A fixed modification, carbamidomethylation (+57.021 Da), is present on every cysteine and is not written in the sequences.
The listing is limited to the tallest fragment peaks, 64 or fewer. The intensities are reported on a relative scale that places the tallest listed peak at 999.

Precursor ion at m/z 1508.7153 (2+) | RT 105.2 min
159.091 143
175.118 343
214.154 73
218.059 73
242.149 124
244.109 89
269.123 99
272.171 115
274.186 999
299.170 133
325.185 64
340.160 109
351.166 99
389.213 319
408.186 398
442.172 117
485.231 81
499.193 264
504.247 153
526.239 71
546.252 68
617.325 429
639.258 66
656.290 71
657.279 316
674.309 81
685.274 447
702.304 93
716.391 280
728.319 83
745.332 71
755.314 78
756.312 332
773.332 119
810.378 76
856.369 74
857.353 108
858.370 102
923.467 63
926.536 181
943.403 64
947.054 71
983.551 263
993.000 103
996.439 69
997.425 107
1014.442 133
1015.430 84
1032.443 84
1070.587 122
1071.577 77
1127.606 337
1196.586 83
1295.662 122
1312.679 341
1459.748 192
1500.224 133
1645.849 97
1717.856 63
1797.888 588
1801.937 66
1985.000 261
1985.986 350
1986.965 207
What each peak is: {"imm W": 159.091, "y1": 175.118, "a2": 214.154, "int(GC)": 218.059, "b2": 242.149, "int(GW)": 244.109, "int(PGN)": 269.123, "y2": 274.186, "b3": 299.170, "int(APGN)": 340.160, "y3": 389.213, "b4-NH3": 442.172, "b5-NH3": 499.193, "y5": 617.325, "a6": 674.309, "b6-NH3": 685.274, "b6": 702.304, "y6": 716.391, "b7-NH3": 756.312, "b7": 773.332, "y8": 926.536, "y9": 983.551, "y10": 1070.587, "y11": 1127.606, "y13-NH3": 1295.662, "y13": 1312.679, "y14": 1459.748, "precursor-NH3++": 1500.224}
Top candidate: QLGCGWAMSAPGNARFGQGSGPIVLDDVR
Match confidence: 99%
Theoretical neutral mass: 3015.4443 Da | Precursor error: -9.4 ppm | Share of listed intensity explained: 58% | Bonds covered: 15 of 28 | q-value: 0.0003 | Species: Homo sapiens | Order not shown by the fragments: Q1-L2, C4-W6, M8-R15, G17-Q18, P22-I23, L25-D26

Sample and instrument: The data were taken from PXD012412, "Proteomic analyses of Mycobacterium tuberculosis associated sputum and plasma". Species listed for the study: Mycobacterium tuberculosis and Homo sapiens. Sample conditions: extract: FASP tryptic digest. Protease for the digest: trypsin. Fragmentation: HCD; instrument: Q Exactive.